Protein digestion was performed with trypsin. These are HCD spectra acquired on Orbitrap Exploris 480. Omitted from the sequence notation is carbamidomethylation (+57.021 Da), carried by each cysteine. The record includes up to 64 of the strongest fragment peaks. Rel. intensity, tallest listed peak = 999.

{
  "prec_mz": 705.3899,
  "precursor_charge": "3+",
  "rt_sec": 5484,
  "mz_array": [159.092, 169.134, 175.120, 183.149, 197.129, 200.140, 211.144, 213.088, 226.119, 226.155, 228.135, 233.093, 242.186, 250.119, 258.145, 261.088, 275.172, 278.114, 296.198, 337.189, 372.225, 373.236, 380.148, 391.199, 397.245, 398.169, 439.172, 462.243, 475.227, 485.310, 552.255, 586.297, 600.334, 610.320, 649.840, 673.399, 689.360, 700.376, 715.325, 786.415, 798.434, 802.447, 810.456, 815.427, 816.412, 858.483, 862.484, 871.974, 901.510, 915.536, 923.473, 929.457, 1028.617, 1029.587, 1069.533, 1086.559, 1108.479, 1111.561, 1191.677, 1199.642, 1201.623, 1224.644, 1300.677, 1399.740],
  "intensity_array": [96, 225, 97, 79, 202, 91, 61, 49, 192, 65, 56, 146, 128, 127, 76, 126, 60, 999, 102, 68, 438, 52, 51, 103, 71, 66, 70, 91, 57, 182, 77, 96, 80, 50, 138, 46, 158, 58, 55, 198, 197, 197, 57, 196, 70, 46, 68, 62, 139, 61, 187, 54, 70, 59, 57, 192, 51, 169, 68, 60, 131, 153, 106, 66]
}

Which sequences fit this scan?
- YNIKPVVTLYHWDLPQK	0.99

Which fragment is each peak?
159.092: imm(W)
169.134: internal PV-CO
183.149: internal LP-CO
197.129: internal PV
200.140: internal NI-CO
211.144: internal LP
226.119: internal PQ
226.155: internal KP
228.135: internal NI
242.186: internal IK
250.119: a2
258.145: y2-NH3
261.088: b2-NH3
275.172: y2
278.114: b2
296.198: internal PVV
372.225: y3
391.199: b3
397.245: internal PVVT
439.172: internal HWD
462.243: y7++
485.310: y4
552.255: internal HWDL
600.334: y5
700.376: y11++
786.415: y6
798.434: y13++
815.427: b13++
862.484: y14++
871.974: b14++
915.536: b8
923.473: y7
1028.617: b9
1191.677: b10
1300.677: y10
1399.740: y11

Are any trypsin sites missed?
Count: 0.